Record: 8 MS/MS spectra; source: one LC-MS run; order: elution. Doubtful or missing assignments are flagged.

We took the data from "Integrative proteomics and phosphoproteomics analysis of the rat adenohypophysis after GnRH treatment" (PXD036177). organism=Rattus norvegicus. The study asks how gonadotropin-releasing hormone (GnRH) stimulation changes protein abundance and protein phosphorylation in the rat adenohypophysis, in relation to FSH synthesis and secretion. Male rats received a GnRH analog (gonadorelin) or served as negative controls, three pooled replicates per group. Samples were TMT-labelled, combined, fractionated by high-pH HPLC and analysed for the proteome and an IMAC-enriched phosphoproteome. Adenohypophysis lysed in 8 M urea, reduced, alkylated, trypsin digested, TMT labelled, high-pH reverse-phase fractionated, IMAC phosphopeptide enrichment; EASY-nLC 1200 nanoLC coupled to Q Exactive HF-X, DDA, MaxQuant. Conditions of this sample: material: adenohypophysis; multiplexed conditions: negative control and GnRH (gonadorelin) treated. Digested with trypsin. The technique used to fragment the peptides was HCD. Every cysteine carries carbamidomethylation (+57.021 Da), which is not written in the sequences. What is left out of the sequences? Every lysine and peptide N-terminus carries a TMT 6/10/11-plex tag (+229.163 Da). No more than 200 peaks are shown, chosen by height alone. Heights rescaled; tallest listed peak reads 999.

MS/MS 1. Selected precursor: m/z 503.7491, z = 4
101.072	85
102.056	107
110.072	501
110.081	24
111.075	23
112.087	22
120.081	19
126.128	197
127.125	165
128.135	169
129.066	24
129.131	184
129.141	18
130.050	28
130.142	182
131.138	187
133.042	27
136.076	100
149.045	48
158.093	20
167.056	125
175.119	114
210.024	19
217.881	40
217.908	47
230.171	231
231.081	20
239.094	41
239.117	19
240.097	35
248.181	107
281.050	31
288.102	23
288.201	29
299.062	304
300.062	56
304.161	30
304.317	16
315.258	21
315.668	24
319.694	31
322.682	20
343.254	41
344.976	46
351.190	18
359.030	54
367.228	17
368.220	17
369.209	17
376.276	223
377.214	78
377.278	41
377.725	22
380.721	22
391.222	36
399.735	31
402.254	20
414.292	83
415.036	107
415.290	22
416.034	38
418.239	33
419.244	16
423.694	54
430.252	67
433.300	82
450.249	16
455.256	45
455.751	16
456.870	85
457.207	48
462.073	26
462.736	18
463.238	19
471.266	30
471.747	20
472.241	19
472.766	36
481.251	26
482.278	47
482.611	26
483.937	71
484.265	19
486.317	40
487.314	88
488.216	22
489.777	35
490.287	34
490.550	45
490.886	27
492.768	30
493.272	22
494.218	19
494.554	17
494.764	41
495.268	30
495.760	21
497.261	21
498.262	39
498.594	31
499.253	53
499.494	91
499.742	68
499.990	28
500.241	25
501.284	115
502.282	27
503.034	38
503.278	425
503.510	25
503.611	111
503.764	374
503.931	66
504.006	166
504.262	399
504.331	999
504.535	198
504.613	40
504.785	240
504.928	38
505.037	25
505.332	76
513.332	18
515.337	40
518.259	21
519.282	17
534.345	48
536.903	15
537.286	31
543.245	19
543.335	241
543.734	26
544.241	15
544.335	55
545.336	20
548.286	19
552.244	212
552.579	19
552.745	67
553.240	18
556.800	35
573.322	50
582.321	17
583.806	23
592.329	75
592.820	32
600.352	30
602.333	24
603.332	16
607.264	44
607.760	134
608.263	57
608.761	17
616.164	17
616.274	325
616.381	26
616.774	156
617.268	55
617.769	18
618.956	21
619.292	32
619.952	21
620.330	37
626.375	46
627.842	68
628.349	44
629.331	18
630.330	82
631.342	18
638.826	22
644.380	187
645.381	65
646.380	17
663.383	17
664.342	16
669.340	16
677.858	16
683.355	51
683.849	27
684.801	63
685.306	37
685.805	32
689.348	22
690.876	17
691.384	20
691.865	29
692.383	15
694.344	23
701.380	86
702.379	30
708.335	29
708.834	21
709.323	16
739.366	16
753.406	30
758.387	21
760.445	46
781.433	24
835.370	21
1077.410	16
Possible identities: none found

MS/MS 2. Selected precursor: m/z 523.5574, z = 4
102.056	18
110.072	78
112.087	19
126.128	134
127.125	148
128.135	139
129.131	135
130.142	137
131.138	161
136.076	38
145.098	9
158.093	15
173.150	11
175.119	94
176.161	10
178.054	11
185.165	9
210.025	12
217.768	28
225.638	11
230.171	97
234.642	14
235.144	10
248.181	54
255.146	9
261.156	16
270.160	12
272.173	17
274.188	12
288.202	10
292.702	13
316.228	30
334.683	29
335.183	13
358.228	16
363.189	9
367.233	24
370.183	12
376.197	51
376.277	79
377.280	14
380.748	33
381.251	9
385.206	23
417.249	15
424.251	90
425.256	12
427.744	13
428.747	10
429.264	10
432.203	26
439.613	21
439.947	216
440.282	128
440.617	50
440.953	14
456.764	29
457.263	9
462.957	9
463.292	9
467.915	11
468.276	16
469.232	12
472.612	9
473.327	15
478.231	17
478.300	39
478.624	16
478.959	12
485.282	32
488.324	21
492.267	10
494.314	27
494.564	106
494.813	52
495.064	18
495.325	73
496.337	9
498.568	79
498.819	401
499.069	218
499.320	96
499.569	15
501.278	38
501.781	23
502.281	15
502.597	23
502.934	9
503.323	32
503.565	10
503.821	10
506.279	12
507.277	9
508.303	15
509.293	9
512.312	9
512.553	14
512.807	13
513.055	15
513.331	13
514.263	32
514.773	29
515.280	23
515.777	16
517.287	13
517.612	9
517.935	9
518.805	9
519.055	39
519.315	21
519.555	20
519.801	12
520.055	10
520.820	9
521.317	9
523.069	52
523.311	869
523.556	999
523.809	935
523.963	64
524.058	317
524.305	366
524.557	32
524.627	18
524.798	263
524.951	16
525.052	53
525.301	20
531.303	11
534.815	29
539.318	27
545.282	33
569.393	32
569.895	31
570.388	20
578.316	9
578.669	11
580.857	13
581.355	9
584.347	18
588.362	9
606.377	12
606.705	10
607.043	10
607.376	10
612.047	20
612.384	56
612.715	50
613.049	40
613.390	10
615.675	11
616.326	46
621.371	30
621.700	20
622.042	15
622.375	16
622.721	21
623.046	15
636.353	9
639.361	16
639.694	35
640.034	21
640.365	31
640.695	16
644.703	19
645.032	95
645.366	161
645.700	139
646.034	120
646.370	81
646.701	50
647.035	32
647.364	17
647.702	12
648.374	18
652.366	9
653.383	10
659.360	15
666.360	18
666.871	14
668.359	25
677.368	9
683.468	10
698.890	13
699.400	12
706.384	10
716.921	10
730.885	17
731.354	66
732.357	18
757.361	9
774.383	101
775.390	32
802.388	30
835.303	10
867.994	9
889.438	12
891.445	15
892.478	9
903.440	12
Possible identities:
- QATEN(deam)AKEEVKR (0.90)
Calculated mass: 2090.1940 Da | Precursor mass error: +3.1 ppm
Annotation:
mz,ion
523.556,precursor⁴⁺
523.809,precursor⁴⁺ 13C
524.305,precursor⁴⁺ 13C3
524.058,precursor⁴⁺ 13C2
439.947,y7³⁺
131.138,tag reporter
127.125,tag reporter
128.135,tag reporter
130.142,tag reporter
129.131,tag reporter
126.128,tag reporter
440.282,y7³⁺ 13C
774.383,b5
230.171,tag ion
175.119,y1
440.617,y7³⁺ 13C2
519.055,precursor-H2O⁴⁺
380.748,y4²⁺
775.390,b5 13C
316.228,y3²⁺
112.087,R-NH3 immonium
666.360,b8²⁺
102.056,E immonium
730.885,b9²⁺
358.228,b1
659.360,b4
158.093,y1-NH3
440.953,y7³⁺ 13C3
578.669,y11³⁺
429.264,b2
757.361,b5-NH3
381.251,y4²⁺ 13C

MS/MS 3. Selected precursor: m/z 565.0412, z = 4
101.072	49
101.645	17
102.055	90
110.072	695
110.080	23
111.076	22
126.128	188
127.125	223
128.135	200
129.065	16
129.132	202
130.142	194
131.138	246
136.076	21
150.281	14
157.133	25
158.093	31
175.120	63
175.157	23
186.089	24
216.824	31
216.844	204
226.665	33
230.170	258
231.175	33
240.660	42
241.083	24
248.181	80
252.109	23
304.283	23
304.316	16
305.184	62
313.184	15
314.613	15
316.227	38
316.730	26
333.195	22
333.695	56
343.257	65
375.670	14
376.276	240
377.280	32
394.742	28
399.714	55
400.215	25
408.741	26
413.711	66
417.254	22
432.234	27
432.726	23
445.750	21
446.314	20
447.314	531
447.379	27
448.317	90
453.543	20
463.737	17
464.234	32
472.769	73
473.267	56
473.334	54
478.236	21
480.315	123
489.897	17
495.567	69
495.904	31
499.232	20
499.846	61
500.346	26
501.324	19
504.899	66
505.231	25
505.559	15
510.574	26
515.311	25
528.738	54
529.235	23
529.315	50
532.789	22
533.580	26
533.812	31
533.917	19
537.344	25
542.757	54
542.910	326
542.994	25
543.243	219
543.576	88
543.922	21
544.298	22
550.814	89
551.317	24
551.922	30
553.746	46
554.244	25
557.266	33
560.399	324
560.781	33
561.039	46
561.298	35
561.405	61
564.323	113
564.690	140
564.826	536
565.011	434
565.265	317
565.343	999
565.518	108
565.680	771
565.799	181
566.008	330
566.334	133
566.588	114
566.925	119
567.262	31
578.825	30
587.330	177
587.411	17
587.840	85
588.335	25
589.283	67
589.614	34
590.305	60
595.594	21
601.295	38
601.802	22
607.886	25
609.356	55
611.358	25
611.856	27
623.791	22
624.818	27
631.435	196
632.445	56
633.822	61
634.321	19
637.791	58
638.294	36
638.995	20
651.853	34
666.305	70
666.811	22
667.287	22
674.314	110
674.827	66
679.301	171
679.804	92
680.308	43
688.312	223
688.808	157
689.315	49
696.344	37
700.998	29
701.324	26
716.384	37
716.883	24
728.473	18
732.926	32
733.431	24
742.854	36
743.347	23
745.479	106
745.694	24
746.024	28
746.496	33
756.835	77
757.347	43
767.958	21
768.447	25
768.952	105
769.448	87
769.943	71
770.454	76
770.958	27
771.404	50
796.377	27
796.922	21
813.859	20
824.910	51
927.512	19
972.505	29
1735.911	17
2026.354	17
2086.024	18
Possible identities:
- IHEGCEEPATHNALAK with a sodium ion in place of a proton (+21.982 Da) (unlocalised) (0.90)
Organism: Rattus norvegicus
Annotation:
mz,ion
110.072,H immonium
447.314,y2
542.910,b12³⁺
560.399,y3
230.170,tag ion
131.138,tag reporter
376.276,y1
688.312,b10²⁺
127.125,tag reporter
543.243,b12³⁺ 13C
129.132,tag reporter
128.135,tag reporter
631.435,y4
130.142,tag reporter
126.128,tag reporter
679.301,b10-H2O²⁺
688.808,b10²⁺ 13C
480.315,b2
745.479,y5
679.804,b10-H2O²⁺ 13C
102.055,E immonium
448.317,y2 13C
543.576,b12³⁺ 13C2
756.835,b11²⁺
504.899,b11³⁺
413.711,b5²⁺
343.257,b1
305.184,b3²⁺
637.791,b9²⁺
333.695,b4²⁺
609.356,b3
824.910,y13²⁺
689.315,b10²⁺ 13C2
553.746,b7²⁺
680.308,b10-H2O²⁺ 13C2
240.660,b2²⁺
316.227,y4²⁺
716.384,y11²⁺
638.294,b9²⁺ 13C
651.853,y10²⁺
231.175,tag ion 13C
560.781,precursor-NH3⁴⁺
377.280,y1 13C
158.093,internal NA-CO
796.377,y12²⁺
316.730,y4²⁺ 13C
554.244,b7²⁺ 13C
505.231,b11³⁺ 13C
186.089,internal NA
716.883,y11²⁺ 13C
252.109,internal HN
111.076,H immonium 13C
478.236,b6²⁺
813.859,b12²⁺

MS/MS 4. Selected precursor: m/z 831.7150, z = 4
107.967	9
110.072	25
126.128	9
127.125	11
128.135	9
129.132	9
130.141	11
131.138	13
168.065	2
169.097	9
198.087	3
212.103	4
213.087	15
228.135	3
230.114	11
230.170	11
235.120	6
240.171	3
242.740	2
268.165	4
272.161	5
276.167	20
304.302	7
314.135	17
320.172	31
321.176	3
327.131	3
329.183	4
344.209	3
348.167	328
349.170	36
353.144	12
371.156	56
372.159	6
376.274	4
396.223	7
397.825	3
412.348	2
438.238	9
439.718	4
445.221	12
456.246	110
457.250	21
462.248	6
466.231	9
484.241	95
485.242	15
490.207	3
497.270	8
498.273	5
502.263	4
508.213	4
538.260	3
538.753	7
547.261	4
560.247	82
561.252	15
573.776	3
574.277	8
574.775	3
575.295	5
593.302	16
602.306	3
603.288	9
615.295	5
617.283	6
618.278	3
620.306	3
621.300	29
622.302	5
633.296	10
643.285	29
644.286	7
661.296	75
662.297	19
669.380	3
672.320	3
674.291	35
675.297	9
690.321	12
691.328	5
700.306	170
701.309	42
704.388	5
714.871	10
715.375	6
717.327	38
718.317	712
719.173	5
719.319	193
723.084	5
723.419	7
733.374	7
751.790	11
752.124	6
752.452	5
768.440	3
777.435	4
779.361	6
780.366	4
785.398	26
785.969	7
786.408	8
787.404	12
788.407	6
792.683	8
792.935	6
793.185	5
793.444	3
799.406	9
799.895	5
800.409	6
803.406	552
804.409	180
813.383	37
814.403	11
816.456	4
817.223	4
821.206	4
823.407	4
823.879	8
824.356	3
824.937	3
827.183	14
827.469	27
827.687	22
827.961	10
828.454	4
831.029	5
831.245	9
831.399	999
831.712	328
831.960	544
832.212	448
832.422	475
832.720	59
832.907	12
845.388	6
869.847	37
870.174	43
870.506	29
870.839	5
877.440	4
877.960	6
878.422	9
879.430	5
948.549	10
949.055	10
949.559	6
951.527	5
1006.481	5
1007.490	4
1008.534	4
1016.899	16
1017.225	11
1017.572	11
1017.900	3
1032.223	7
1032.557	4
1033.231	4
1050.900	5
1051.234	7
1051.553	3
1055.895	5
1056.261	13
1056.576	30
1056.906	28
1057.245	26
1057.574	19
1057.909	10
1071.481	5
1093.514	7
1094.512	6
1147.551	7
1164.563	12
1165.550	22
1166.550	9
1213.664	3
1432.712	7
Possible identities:
- NEEN(deam)GAPEKPVEKPQEKPETR (0.25)
- N(deam)EENGAPEKPVEKPQEKPETR (0.05)
The peaks do not settle the modification site.
Annotation (best match):
mz,ion
831.960,precursor⁴⁺ 13C
832.212,precursor⁴⁺ 13C2
831.712,precursor⁴⁺
700.306,b4-NH3
870.174,y17³⁺ 13C
701.309,b4-NH3 13C
717.327,b4
869.847,y17³⁺
870.506,y17³⁺ 13C2
276.167,y2
1016.899,b19³⁺
131.138,tag reporter
1017.225,b19³⁺ 13C
230.170,tag ion
130.141,tag reporter
751.790,y13³⁺
127.125,tag reporter
714.871,b9²⁺
948.549,y12²⁺
949.055,y12²⁺ 13C
129.132,tag reporter
126.128,tag reporter
128.135,tag reporter
785.969,y9²⁺
845.388,b6
949.559,y12²⁺ 13C2
752.124,y13³⁺ 13C
715.375,b9²⁺ 13C
752.452,y13³⁺ 13C2
870.839,y17³⁺ 13C3
704.388,b13³⁺
1071.481,b8
502.263,y4
602.306,b3
1213.664,y8
344.209,b1

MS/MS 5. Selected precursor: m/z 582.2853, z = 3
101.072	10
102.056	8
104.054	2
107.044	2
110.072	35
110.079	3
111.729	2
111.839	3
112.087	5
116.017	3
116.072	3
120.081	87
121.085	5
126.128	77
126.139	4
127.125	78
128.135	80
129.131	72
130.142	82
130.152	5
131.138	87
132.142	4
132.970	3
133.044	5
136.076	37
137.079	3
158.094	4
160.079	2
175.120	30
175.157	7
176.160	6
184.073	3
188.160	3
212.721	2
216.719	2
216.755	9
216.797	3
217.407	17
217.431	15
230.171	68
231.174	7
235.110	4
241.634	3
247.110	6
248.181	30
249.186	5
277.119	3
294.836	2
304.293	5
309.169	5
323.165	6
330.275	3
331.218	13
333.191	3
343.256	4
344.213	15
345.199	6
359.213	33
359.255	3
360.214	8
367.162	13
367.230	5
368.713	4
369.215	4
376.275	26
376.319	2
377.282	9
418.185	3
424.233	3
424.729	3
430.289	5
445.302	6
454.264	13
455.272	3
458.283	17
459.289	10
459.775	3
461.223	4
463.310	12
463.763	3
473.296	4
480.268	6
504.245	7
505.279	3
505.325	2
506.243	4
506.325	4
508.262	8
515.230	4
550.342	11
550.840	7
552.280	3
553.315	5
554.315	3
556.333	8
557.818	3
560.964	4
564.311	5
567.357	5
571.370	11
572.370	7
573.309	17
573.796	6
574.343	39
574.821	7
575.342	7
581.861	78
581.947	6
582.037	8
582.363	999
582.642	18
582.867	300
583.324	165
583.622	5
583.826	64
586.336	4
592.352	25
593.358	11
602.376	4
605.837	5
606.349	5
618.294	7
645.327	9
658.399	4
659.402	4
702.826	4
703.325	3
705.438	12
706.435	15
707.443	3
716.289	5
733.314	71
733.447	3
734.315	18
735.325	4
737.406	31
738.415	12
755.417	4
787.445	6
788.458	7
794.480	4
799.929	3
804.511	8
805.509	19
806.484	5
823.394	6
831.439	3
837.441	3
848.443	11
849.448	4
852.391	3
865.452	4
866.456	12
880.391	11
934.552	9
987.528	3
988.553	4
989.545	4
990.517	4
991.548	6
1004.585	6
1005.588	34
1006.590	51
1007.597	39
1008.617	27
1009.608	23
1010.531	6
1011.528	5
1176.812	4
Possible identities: no peptide assigned

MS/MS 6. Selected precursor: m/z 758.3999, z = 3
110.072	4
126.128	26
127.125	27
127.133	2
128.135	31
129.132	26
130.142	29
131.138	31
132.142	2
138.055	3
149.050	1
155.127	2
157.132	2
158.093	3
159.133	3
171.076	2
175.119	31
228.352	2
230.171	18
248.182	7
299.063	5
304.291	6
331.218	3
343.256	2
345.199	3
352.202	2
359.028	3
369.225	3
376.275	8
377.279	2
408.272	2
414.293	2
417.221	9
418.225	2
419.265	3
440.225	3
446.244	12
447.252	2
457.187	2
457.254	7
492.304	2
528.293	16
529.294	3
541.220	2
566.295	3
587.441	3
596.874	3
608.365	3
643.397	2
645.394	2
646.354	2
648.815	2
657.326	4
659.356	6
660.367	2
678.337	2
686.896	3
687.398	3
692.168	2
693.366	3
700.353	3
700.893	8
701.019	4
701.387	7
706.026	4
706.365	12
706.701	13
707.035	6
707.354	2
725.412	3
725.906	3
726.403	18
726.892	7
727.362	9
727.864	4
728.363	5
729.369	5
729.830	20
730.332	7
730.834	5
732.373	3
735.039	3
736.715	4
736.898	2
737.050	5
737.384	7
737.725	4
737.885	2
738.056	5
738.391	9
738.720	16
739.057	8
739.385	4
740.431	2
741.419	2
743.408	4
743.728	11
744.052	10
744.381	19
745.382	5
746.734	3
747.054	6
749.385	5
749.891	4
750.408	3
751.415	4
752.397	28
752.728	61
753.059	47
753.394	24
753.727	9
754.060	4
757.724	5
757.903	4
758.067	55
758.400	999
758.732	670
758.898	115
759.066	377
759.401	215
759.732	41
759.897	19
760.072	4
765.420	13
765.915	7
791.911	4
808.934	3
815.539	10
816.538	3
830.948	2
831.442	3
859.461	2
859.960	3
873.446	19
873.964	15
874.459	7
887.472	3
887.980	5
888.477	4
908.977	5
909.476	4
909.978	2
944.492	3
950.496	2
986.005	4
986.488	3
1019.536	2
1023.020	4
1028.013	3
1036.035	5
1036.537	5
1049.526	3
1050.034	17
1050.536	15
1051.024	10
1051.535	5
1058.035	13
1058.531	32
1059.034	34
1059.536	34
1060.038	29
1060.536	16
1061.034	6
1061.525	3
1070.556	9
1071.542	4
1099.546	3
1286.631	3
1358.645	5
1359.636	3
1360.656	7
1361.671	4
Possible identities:
- KVEYTLGEESEAPGQR, carrying a sodium ion in place of a proton (+21.982 Da) at an undetermined site (0.90)
Annotation:
mz,ion
758.400,precursor³⁺
758.732,precursor³⁺ 13C
759.066,precursor³⁺ 13C2
759.401,precursor³⁺ 13C3
752.728,precursor-NH3³⁺
753.059,precursor-NH3³⁺ 13C
175.119,y1
131.138,tag reporter
128.135,tag reporter
130.142,tag reporter
752.397,precursor-H2O³⁺
127.125,tag reporter
129.132,tag reporter
126.128,tag reporter
753.394,precursor-NH3³⁺ 13C2
729.830,y13²⁺
873.446,b11²⁺
230.171,tag ion
1050.034,b15²⁺
528.293,y5
1050.536,b15²⁺ 13C
765.420,b9²⁺
815.539,b3
753.727,precursor-NH3³⁺ 13C3
700.893,b8²⁺
730.332,y13²⁺ 13C
457.254,y4
765.915,b9²⁺ 13C
908.977,b12²⁺
730.834,y13²⁺ 13C2
986.005,b14²⁺
909.476,b12²⁺ 13C
657.326,y6
529.294,y5 13C
158.093,y1-NH3
816.538,b3 13C
587.441,b1
808.934,b10²⁺
596.874,b6²⁺
440.225,y4-NH3
909.978,b12²⁺ 13C2
408.272,b3²⁺
132.142,tag reporter 13C
127.133,tag reporter

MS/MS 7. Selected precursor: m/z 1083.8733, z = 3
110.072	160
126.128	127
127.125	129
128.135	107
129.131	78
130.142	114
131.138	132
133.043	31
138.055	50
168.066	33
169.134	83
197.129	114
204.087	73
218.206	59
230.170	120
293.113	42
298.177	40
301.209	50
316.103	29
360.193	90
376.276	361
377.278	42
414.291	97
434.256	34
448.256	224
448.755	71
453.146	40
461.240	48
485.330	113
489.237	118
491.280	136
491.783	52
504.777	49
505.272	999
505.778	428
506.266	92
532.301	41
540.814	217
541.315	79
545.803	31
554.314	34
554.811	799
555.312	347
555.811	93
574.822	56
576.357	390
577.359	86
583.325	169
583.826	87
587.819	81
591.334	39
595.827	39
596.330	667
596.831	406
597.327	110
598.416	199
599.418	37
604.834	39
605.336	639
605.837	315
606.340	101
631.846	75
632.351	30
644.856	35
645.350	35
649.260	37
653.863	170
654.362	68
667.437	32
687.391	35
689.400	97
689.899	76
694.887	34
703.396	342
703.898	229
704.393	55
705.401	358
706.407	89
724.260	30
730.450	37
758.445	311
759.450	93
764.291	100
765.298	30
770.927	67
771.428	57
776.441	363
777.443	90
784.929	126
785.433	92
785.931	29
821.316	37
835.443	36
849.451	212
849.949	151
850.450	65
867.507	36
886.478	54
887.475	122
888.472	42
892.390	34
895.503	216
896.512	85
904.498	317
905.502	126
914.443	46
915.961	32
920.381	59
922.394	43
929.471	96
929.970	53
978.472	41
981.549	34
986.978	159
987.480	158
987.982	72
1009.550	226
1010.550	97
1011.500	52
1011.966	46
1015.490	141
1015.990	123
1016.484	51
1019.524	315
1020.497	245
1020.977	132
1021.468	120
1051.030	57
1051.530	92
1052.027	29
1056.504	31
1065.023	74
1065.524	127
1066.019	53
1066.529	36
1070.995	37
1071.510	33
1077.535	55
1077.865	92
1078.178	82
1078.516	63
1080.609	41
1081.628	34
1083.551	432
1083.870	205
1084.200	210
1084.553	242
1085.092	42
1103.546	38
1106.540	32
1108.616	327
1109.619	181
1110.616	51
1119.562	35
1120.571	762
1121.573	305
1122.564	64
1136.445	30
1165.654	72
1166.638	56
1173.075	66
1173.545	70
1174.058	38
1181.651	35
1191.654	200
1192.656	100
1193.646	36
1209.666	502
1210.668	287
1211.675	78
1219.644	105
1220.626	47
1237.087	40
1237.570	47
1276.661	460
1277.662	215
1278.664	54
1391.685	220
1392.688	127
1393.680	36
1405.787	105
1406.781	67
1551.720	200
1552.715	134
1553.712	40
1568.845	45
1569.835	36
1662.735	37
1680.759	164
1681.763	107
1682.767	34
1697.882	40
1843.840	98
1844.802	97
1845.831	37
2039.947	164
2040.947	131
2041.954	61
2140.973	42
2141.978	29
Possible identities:
- AIALCHNVTPVYECN(deam)GVTDQAEAEK selected as M+1 (0.90)
Calculated mass: 3247.5895 Da
Annotation:
mz,ion
554.811,b8²⁺
1120.571,y8
596.330,b9-H2O²⁺
605.336,b9²⁺
1209.666,b9
1276.661,y10
596.831,b9-H2O²⁺ 13C
576.357,y3
776.441,y5
376.276,y1
705.401,y4
555.312,b8²⁺ 13C
703.396,b11²⁺
1108.616,b8
904.498,y6
605.837,b9²⁺ 13C
1019.524,y7
758.445,b5
1121.573,y8 13C
1210.668,b9 13C
703.898,b11²⁺ 13C
1009.550,b7
448.256,b6²⁺
1391.685,y11
895.503,b6
1277.662,y10 13C
849.451,b13²⁺
1191.654,b9-H2O
1551.720,y12
598.416,b4
1109.619,b8 13C
653.863,b10²⁺
2039.947,y16
1680.759,y13
110.072,H immonium
986.978,b15²⁺
987.480,b15²⁺ 13C
849.949,b13²⁺ 13C
1015.490,b16²⁺
1552.715,y12 13C
131.138,tag reporter
2040.947,y16 13C
127.125,tag reporter
1065.524,b17²⁺ 13C
126.128,tag reporter
1392.688,y11 13C
905.502,y6 13C
784.929,b12²⁺
1015.990,b16²⁺ 13C
887.475,y6-NH3
230.170,tag ion
489.237,internal PVYE
130.142,tag reporter
197.129,internal PV
485.330,b3
128.135,tag reporter
1681.763,y13 13C
1405.787,b11
1219.644,y9
606.340,b9²⁺ 13C2
764.291,internal PVYECN(deam)
1192.656,b9-H2O 13C
1843.840,y14
1010.550,b7 13C
414.291,b2
929.471,b14²⁺
759.450,b5 13C
555.811,b8²⁺ 13C2
785.433,b12²⁺ 13C
1077.865,precursor-H2O³⁺ 13C
777.443,y5 13C
360.193,internal PVY
706.407,y4 13C
577.359,y3 13C
896.512,b6 13C
169.134,internal PV-CO
129.131,tag reporter
1211.675,b9 13C2
1065.023,b17²⁺
987.982,b15²⁺ 13C2
448.755,b6²⁺ 13C
654.362,b10²⁺ 13C
1406.781,b11 13C
850.450,b13²⁺ 13C2
2041.954,y16 13C2
1077.535,precursor-H2O³⁺
886.478,y6-H2O
1278.664,y10 13C2
929.970,b14²⁺ 13C
1066.019,b17²⁺ 13C2
1110.616,b8 13C2
1016.484,b16²⁺ 13C2
301.209,b1
461.240,internal TPVY
1237.570,y20-NH3²⁺
1011.966,y16-NH3²⁺
1568.845,b12
293.113,internal YE
888.472,y6-NH3 13C
377.278,y1 13C
978.472,b15-NH3²⁺
453.146,internal YEC
1237.087,b20²⁺
1697.882,b13
298.177,internal VTP
1553.712,y12 13C2
1103.546,y8-NH3
599.418,b4 13C
730.450,a5
1070.995,y17²⁺
1066.529,b17²⁺ 13C3
1393.680,y11 13C2
867.507,a6
1569.835,b12 13C
687.391,y4-H2O
644.856,b10-H2O²⁺
645.350,b10-NH3²⁺
981.549,a7
694.887,b11-NH3²⁺
1682.767,y13 13C2
1106.540,b18-H2O²⁺
545.803,b8-H2O²⁺
133.043,C(cam) immonium
1056.504,b17-NH3²⁺
765.298,internal PVYECN(deam) 13C
785.931,b12²⁺ 13C2

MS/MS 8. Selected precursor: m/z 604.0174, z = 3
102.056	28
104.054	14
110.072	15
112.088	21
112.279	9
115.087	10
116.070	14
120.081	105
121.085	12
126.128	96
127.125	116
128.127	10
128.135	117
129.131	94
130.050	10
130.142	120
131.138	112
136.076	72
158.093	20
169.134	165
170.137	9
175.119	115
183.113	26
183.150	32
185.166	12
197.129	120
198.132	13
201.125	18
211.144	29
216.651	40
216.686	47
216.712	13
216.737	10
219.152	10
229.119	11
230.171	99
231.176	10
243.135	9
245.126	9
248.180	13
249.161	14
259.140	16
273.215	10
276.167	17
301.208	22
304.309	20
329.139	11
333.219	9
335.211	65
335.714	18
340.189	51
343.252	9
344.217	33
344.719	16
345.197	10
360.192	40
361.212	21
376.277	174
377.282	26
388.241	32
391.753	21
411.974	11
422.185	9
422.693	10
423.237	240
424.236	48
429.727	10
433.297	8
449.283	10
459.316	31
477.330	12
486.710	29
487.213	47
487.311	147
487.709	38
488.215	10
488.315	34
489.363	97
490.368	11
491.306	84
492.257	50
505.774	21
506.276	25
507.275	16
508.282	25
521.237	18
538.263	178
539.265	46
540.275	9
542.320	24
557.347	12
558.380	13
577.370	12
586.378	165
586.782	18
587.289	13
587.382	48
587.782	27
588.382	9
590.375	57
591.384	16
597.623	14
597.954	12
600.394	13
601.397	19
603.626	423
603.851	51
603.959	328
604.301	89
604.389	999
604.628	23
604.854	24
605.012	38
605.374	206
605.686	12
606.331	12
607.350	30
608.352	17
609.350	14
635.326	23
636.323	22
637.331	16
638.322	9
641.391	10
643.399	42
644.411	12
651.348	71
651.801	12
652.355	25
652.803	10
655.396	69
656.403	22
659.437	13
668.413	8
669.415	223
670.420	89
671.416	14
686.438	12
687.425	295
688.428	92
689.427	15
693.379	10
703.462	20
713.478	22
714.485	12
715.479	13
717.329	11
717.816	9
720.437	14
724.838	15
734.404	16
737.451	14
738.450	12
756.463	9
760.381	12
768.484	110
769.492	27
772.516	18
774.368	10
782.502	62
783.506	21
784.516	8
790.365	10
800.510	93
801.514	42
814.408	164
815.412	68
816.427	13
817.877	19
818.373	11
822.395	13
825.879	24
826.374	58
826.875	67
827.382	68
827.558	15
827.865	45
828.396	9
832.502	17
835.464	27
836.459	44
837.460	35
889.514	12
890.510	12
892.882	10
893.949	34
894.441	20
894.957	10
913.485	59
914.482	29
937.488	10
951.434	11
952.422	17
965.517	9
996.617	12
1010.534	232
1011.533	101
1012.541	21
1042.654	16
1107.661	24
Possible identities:
- ASVVTLPVYLN(deam)FTR (0.99)
Calculated mass: 1809.0239 Da | Precursor mass error: +3.6 ppm | Organism: Rattus norvegicus
Annotation:
mz,ion
687.425,b5
423.237,y3
1010.534,y8
669.415,b5-H2O
538.263,y4
169.134,internal PV-CO
586.378,b4
814.408,y6
487.311,b3
197.129,internal PV
130.142,tag reporter
128.135,tag reporter
127.125,tag reporter
175.119,y1
131.138,tag reporter
120.081,F immonium
1011.533,y8 13C
230.171,tag ion
126.128,tag reporter
129.131,tag reporter
800.510,b6
688.428,b5 13C
670.420,b5-H2O 13C
136.076,Y immonium
651.348,y5
815.412,y6 13C
782.502,b6-H2O
913.485,y7
587.382,b4 13C
424.236,y3 13C
539.265,y4 13C
801.514,b6 13C
360.192,internal PVY
488.315,b3 13C
183.150,internal LP-CO
388.241,b2
459.316,a3
211.144,internal LP
914.482,y7 13C
183.113,internal VT-H2O
506.276,y8²⁺ 13C
652.355,y5 13C
301.208,b1
505.774,y8²⁺
783.506,b6-H2O 13C
112.088,R-NH3 immonium
1012.541,y8 13C2
158.093,y1-NH3
772.516,a6
201.125,internal VT
521.237,y4-NH3
276.167,y2
259.140,y2-NH3
689.427,b5 13C2
558.380,a4
198.132,internal PV 13C
121.085,F immonium 13C
229.119,internal LN(deam)
273.215,a1
128.127,tag reporter
231.176,tag ion 13C
170.137,internal PV-CO 13C
588.382,b4 13C2
784.516,b6-H2O 13C2